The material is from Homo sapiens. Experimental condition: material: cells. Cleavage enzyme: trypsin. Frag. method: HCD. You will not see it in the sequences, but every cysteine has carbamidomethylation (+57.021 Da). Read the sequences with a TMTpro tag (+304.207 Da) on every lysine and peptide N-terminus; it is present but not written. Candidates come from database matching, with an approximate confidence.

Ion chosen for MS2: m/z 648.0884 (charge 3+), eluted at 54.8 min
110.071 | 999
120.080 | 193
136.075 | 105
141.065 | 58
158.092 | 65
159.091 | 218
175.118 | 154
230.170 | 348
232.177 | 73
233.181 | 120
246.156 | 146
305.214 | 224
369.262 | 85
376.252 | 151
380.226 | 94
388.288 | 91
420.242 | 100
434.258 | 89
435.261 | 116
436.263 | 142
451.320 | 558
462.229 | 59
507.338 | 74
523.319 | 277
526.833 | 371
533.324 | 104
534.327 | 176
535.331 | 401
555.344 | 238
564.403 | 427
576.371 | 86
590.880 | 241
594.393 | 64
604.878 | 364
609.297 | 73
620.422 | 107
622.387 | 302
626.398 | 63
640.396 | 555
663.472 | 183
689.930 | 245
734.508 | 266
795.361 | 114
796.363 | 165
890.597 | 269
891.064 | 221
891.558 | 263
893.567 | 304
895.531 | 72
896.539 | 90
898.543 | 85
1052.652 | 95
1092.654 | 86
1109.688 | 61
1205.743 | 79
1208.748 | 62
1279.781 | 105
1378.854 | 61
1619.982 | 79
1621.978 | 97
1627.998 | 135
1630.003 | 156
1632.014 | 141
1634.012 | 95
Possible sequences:
#1 KLSDGVAVLK, 99%
Calculated mass: 1941.2444 Da; Error: -0.5 ppm; Backbone bonds with an ion: 8 of 9; Protein's organism: Homo sapiens; Precursor neutral mass: 1941.243 Da; Peptide ends: one end was not made by the enzyme
Labelled peaks:
110.071 | 999 [none]
120.080 | 193 [none]
136.075 | 105 [none]
141.065 | 58 [none]
158.092 | 65 [none]
159.091 | 218 [none]
175.118 | 154 [none]
230.170 | 348 [none]
232.177 | 73 [none]
233.181 | 120 [none]
246.156 | 146 [none]
305.214 | 224 [whole tag]
369.262 | 85 [b_1^2]
376.252 | 151 [none]
380.226 | 94 [none]
388.288 | 91 [none]
420.242 | 100 [none]
434.258 | 89 [none]
435.261 | 116 [none]
436.263 | 142 [none]
451.320 | 558 [y_1]
462.229 | 59 [none]
507.338 | 74 [none]
523.319 | 277 [none]
526.833 | 371 [b_4^2]
533.324 | 104 [none]
534.327 | 176 [none]
535.331 | 401 [none]
555.344 | 238 [b_5^2]
564.403 | 427 [y_2]
576.371 | 86 [none]
590.880 | 241 [none]
594.393 | 64 [none]
604.878 | 364 [b_6^2]
609.297 | 73 [none]
620.422 | 107 [none]
622.387 | 302 [none]
626.398 | 63 [none]
640.396 | 555 [b_7^2]
663.472 | 183 [y_3]
689.930 | 245 [b_8^2]
734.508 | 266 [y_4]
795.361 | 114 [none]
796.363 | 165 [none]
890.597 | 269 [y_6]
891.064 | 221 [none]
891.558 | 263 [none]
893.567 | 304 [none]
895.531 | 72 [none]
896.539 | 90 [none]
898.543 | 85 [none]
1052.652 | 95 [b_4]
1092.654 | 86 [y_8]
1109.688 | 61 [b_5]
1205.743 | 79 [y_9]
1208.748 | 62 [b_6]
1279.781 | 105 [b_7]
1378.854 | 61 [b_8]
1619.982 | 79 [none]
1621.978 | 97 [none]
1627.998 | 135 [none]
1630.003 | 156 [none]
1632.014 | 141 [none]
1634.012 | 95 [none]